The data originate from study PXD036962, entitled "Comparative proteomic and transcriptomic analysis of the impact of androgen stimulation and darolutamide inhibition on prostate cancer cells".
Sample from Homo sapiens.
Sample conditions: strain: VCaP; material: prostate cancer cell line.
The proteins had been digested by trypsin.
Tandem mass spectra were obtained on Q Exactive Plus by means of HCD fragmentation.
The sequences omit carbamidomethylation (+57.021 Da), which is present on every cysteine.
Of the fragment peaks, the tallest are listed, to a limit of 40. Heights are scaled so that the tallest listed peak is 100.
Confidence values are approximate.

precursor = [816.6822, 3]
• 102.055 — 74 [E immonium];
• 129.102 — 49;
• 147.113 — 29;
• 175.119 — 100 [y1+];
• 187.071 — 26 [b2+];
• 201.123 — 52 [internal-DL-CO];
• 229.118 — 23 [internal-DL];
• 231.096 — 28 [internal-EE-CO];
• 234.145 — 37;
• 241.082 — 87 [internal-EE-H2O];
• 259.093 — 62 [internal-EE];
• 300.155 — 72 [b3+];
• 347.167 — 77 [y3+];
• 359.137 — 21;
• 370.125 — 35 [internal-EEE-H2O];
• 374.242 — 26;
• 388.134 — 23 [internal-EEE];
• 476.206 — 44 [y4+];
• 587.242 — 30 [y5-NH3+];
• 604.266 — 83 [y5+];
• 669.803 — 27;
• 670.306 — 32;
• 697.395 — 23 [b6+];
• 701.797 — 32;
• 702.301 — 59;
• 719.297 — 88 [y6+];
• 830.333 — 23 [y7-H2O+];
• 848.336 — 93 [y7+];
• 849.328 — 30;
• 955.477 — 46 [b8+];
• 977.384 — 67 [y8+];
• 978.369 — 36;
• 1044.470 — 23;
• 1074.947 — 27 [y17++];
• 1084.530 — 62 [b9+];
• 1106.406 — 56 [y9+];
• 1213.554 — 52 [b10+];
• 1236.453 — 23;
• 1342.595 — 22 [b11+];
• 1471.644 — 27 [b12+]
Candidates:
1. ADLLQREEEEEEEEDQEGDR	very high
Formula: C96H150N28O47
Precursor mass error: +1.6 ppm
Bonds covered: 14 of 19
From protein: Periodic tryptophan protein 2 homolog (PWP2, Q15269)
Species: Homo sapiens